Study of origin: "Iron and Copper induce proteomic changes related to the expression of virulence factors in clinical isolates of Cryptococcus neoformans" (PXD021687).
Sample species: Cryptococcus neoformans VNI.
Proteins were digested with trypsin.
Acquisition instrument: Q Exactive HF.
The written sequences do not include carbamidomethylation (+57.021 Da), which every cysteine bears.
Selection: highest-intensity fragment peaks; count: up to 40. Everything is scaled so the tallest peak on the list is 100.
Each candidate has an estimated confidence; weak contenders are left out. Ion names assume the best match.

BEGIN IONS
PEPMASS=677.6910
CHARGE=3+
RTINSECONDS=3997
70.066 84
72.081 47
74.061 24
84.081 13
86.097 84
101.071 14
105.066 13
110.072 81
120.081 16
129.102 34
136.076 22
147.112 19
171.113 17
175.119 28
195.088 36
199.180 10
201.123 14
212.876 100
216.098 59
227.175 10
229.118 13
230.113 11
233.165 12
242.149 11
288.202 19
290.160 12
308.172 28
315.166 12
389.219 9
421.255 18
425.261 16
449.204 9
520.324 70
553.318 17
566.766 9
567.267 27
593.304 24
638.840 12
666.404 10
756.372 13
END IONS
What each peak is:
175.119 y1
288.202 y2
425.261 y3
553.318 y4
666.404 y5
756.372 y13(2+)
195.088 b2
308.172 b3
421.255 b4
520.324 b5
389.219 y6-H2O(2+)
290.160 b3-H2O
171.113 int. GL
199.180 int. LL-CO
227.175 int. LL
242.149 int. LQ
70.066 Imm-P
72.081 Imm-V
74.061 Imm-T
86.097 Imm-L/I
101.071 Imm-Q
110.072 Imm-H
Potential peptides:
* HGLLVPSSTTDQELQHLR (prob. 99%)
Mods: none | Precursor error: -1.6 ppm | Bond coverage: 9 of 17 | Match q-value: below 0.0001 | Species: Cryptococcus neoformans | Measured neutral mass: 2030.051 Da